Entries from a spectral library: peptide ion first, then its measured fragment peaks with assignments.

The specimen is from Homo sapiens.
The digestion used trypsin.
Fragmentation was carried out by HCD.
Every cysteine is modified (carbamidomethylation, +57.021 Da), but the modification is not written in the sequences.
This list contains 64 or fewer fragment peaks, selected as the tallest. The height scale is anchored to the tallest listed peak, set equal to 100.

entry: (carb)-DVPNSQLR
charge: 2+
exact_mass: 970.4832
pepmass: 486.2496
mzs: [143.118, 147.113, 157.097, 159.040, 167.081, 173.056, 175.119, 184.109, 185.092, 187.107, 197.128, 198.087, 212.103, 215.115, 240.171, 242.186, 258.108, 260.197, 270.143, 274.186, 275.207, 287.171, 288.202, 299.134, 348.691, 349.187, 357.698, 372.172, 388.290, 407.235, 444.282, 457.271, 465.783, 466.278, 470.260, 478.777, 501.277, 503.293, 508.245, 517.333, 521.095, 559.260, 560.273, 560.503, 560.577, 560.644, 560.716, 560.786, 560.870, 600.309, 617.337, 627.309, 646.377, 651.341, 652.341, 658.327, 671.314, 688.338, 697.361, 703.374, 714.389, 759.460, 813.456, 816.450]
intensities: [3, 9, 3, 4, 1, 2, 13, 2, 3, 2, 3, 2, 8, 7, 2, 6, 2, 2, 2, 2, 4, 2, 2, 2, 3, 9, 49, 6, 2, 2, 4, 13, 4, 2, 7, 10, 4, 15, 2, 3, 2, 8, 4, 3, 7, 9, 8, 4, 3, 6, 29, 2, 12, 2, 4, 8, 4, 6, 6, 8, 100, 24, 2, 5]
annotation: [null, null, null, "b_1", null, null, "y_1", "internal PN-CO", null, null, "internal VP", null, "internal PN", null, null, null, "b_2", null, null, null, null, null, "y_2", "internal PNS", "y_6-H2O++", "y_6-NH3++", "y_6++", null, null, "y_7++", null, null, null, null, null, null, null, "y_4", null, null, null, null, null, null, null, null, null, null, null, "y_5-NH3", "y_5", null, null, null, null, null, null, null, "y_6-NH3", null, "y_6", null, "y_7", null]
Certainty: almost certain

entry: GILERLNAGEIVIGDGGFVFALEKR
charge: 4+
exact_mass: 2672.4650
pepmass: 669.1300
mzs: [120.081, 129.103, 136.076, 143.118, 147.114, 167.056, 175.119, 183.113, 185.166, 211.109, 213.160, 219.150, 228.135, 230.078, 239.096, 258.146, 262.120, 264.197, 276.157, 299.062, 303.214, 355.072, 357.068, 359.030, 361.028, 412.113, 429.090, 430.091, 432.259, 460.279, 496.991, 507.977, 509.993, 526.996, 527.288, 545.342, 562.317, 607.349, 616.375, 619.833, 648.342, 704.886, 706.415, 714.390, 751.321, 753.308, 754.301, 754.426, 763.447, 810.960, 862.519, 879.415, 879.934, 883.466, 888.928, 910.505, 924.533, 967.525, 1053.571, 1139.577, 1166.664, 1265.738, 1295.676, 1408.767]
intensities: [79, 21, 24, 19, 15, 22, 10, 9, 35, 16, 18, 17, 27, 8, 21, 9, 9, 33, 16, 9, 16, 38, 18, 100, 64, 27, 27, 41, 8, 25, 48, 36, 20, 8, 24, 18, 22, 67, 23, 15, 76, 72, 47, 8, 8, 43, 12, 31, 56, 8, 31, 26, 8, 9, 8, 17, 16, 35, 95, 47, 26, 17, 32, 9]
annotation: ["F immonium", null, null, "a_2", null, null, "y_1", null, null, null, null, null, null, "internal GDG", null, null, "internal GGF", null, null, null, "y_2", null, null, null, null, null, null, null, "y_3", null, null, null, null, null, "b_10++", "y_4", "y_10++", null, "y_5", "y_11++", "y_12++", "y_13++", null, null, null, null, null, "y_14++", "y_6", "y_15++", "y_7", null, null, null, null, null, "b_9", null, "b_10", null, "b_11", "b_12", "y_12", "y_13"]
Certainty: almost certain

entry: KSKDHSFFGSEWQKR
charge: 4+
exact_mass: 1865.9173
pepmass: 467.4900
mzs: [110.073, 120.082, 129.104, 130.067, 130.088, 136.077, 147.115, 159.094, 175.121, 183.152, 187.091, 187.146, 205.121, 207.115, 215.141, 223.158, 230.152, 240.137, 248.164, 249.163, 251.124, 251.153, 253.097, 258.148, 267.153, 303.217, 309.184, 361.249, 364.701, 364.944, 365.117, 377.219, 403.216, 414.252, 417.220, 422.932, 431.278, 445.732, 457.260, 458.985, 490.306, 498.180, 503.291, 519.270, 547.262, 571.389, 574.618, 580.293, 614.322, 617.361, 632.333, 636.283, 636.821, 653.367, 654.287, 657.382, 684.415, 685.428, 721.285, 746.407, 748.374, 833.437, 890.461, 1037.531]
intensities: [31, 72, 100, 14, 25, 57, 35, 69, 90, 12, 15, 21, 12, 43, 15, 15, 12, 12, 70, 12, 14, 13, 21, 21, 18, 36, 21, 47, 13, 21, 21, 40, 28, 13, 13, 16, 63, 28, 12, 15, 31, 12, 12, 33, 19, 77, 15, 12, 13, 75, 38, 13, 11, 14, 20, 13, 29, 28, 12, 20, 13, 15, 40, 16]
annotation: ["H immonium", "F immonium", null, null, null, null, null, "W immonium", "y_1", null, null, null, null, null, null, null, null, null, null, null, null, null, null, null, null, "y_2", "y_4++", null, "y_5-H2O++", null, null, null, null, "y_3-NH3", "y_6++", null, "y_3", "y_7++", null, null, null, null, null, "y_8++", null, null, null, "y_14+++", null, "y_4", null, null, null, null, null, null, null, null, null, "y_5", null, "y_6", "y_7", "y_8"]
Certainty: almost certain

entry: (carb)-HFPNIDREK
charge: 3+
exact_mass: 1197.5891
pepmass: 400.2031
mzs: [143.118, 147.113, 153.077, 175.119, 177.599, 181.072, 187.144, 190.589, 197.128, 199.104, 201.123, 212.102, 216.633, 225.099, 234.144, 257.139, 267.852, 283.118, 283.148, 285.134, 304.161, 311.111, 328.141, 329.140, 330.687, 342.130, 360.142, 380.170, 385.868, 389.186, 394.525, 394.861, 419.190, 425.192, 427.723, 432.256, 436.235, 473.221, 494.232, 496.232, 497.224, 509.769, 512.237, 522.207, 526.231, 529.269, 530.263, 532.269, 544.278, 547.283, 563.013, 611.307, 616.305, 642.354, 646.311, 660.366, 670.352, 725.351, 731.386, 743.371, 763.374, 774.413, 785.378, 872.452]
intensities: [18, 29, 39, 16, 7, 30, 8, 17, 8, 5, 13, 8, 8, 7, 6, 35, 5, 44, 6, 60, 16, 24, 35, 5, 6, 6, 18, 6, 71, 7, 36, 41, 15, 5, 21, 24, 71, 6, 18, 24, 15, 24, 14, 29, 8, 18, 19, 6, 13, 100, 28, 5, 8, 6, 6, 45, 13, 7, 13, 20, 5, 44, 7, 6]
annotation: [null, "y_1", "a_1", null, null, "b_1", null, null, null, null, null, "internal PN", "y_3++", null, null, null, null, null, null, null, null, null, "b_2", null, "y_5++", null, null, null, null, null, "p-NH3+++", "p-NH3+++ 13C", null, "b_3", "y_7-NH3++", "y_3", "y_7++", null, null, null, null, "y_8++", null, "b_4-NH3", null, "y_4-H2O", null, null, null, "y_4", null, null, null, "y_5-H2O", null, "y_5", null, null, null, null, null, "y_6", null, null]
Certainty: almost certain

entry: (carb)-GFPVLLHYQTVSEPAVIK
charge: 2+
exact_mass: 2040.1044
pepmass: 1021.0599
mzs: [147.112, 169.097, 169.133, 197.128, 248.102, 260.195, 268.164, 310.212, 345.154, 359.263, 444.223, 527.355, 530.255, 535.774, 557.308, 561.401, 561.496, 629.324, 681.323, 686.367, 728.389, 743.423, 799.446, 807.446, 811.420, 897.513, 915.469, 943.521, 950.488, 970.515, 971.532, 977.547, 979.529, 999.554, 1000.057, 1003.513, 1012.550, 1013.047, 1054.580, 1055.559, 1069.542, 1071.587, 1097.497, 1098.482, 1099.506, 1113.617, 1181.592, 1183.589, 1197.559, 1199.618, 1234.670, 1255.701, 1298.594, 1299.619, 1311.631, 1371.716, 1397.662, 1471.748, 1484.813, 1496.738, 1514.750, 1515.772, 1597.890, 1781.936]
intensities: [6, 13, 5, 10, 5, 17, 12, 7, 19, 6, 34, 39, 64, 5, 33, 13, 13, 32, 13, 13, 11, 20, 5, 12, 11, 29, 11, 6, 6, 6, 6, 13, 12, 32, 48, 14, 12, 19, 5, 5, 17, 14, 10, 100, 18, 7, 5, 12, 18, 11, 26, 5, 36, 17, 7, 40, 45, 7, 16, 31, 19, 14, 6, 7]
annotation: ["y_1", null, null, null, "b_2", "y_2", "internal PAV", "internal PVL", "b_3", "y_3", "b_4", "y_5", null, null, "b_5", null, null, null, null, "y_12++", null, "y_7", "y_14++", "b_7", null, "y_16++", null, null, null, "b_8", null, null, null, null, null, null, "p-NH3++", "p-NH3++ 13C", "y_10-NH3", null, null, "y_10", null, null, null, null, "b_10-H2O", null, null, "b_10", "y_11", null, null, null, null, "y_12", null, null, "y_13", "b_13-H2O", "b_13", null, "y_14", "b_16"]
Certainty: almost certain